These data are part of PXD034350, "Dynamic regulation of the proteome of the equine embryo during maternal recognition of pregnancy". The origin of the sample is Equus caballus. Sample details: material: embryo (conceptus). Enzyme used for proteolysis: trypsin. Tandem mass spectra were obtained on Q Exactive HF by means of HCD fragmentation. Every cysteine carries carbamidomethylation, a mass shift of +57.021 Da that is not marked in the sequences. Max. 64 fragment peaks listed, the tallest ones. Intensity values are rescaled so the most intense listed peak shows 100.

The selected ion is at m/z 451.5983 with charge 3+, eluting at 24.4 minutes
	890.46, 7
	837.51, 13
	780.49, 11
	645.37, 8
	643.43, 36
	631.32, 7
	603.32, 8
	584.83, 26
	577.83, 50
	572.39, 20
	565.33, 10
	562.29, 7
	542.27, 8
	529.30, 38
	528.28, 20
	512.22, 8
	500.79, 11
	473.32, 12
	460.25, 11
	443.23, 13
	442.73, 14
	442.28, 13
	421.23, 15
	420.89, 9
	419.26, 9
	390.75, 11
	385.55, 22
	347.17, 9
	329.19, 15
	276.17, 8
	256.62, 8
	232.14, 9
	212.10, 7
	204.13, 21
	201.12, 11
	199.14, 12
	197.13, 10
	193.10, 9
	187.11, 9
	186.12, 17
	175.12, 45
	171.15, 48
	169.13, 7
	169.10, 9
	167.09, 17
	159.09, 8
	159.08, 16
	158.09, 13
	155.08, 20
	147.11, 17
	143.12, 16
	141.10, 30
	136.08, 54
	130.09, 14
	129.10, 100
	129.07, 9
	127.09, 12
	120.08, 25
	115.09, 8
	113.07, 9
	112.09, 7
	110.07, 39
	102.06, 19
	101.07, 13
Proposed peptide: no peptide assigned